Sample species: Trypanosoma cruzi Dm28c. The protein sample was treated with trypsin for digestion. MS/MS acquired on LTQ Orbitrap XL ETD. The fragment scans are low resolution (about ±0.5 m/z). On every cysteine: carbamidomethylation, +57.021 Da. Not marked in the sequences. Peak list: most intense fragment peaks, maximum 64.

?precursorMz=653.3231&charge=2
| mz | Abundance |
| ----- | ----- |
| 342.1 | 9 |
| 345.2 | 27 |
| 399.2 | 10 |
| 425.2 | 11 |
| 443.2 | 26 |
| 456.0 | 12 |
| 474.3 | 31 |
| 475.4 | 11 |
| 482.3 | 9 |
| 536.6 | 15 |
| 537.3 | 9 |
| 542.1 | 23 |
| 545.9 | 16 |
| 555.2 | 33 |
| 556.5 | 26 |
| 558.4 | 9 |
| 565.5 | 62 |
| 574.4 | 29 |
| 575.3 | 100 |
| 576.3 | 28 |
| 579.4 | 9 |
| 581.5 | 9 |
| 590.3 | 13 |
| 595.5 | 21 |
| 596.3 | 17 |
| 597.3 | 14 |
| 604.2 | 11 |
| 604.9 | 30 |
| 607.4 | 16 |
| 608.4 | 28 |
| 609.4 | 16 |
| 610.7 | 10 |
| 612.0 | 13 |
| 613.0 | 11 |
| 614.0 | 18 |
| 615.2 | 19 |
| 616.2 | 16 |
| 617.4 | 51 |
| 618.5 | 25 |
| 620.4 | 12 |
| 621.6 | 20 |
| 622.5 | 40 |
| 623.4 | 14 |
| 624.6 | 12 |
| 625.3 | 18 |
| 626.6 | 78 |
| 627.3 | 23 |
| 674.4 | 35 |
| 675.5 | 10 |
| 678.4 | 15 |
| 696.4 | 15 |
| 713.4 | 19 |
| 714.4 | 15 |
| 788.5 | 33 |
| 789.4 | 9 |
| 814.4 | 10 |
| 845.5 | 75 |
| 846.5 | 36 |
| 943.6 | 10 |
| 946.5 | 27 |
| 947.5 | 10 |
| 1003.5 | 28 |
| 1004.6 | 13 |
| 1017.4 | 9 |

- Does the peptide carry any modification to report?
  No, nothing to report.

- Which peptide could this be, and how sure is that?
  GTGSGTGNVTEGLR, almost certain, 99%

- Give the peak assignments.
  y5 at 575.3; y8 at 845.5; y8 isotope at 846.5; y6 at 674.4; y7 at 788.5; y4 at 474.3; y12²⁺ at 574.4; y5 isotope at 576.3; y10 at 1003.5; y3 at 345.2; y9 at 946.5; b6-H2O at 443.2; b8-NH3 at 615.2; y11²⁺ at 545.9; y10 isotope at 1004.6; y4 isotope at 475.4; y6 isotope at 675.5; b10-H2O at 814.4; y9 isotope at 947.5; b5-H2O at 342.1; y7 isotope at 789.4

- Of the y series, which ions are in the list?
  y3, y4, y5, y6, y7, y8, y9, y10, y11 and y12.